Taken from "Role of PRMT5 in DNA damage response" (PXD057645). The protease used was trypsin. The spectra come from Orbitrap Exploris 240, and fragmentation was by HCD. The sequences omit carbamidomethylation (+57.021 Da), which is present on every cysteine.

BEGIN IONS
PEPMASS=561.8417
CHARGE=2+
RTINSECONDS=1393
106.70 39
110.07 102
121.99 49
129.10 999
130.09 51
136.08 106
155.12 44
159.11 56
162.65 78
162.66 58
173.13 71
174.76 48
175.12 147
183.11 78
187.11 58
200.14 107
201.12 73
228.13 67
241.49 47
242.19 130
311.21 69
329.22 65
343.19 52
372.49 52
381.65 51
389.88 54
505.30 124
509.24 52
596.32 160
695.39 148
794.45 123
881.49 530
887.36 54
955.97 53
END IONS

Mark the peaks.
175.12 → y1 +R
596.32 → y5
695.39 → y6 +V
794.45 → y7 +V
881.49 → y8 +S
505.30 → y9++ +K
242.19 → b2 +LK
329.22 → b3 +S
311.21 → b3-H2O
110.07 → immonium H

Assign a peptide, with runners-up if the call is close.
LKSVVGNLHR (confidence 0.99)

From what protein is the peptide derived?
28S rRNA (cytosine(4447)-C(5))-methyltransferase (NOP2, P46087), residues 422 to 431.

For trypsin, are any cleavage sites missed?
The count is 1, after K2.

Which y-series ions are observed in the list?
y1, y5, y6, y7, y8 and y9.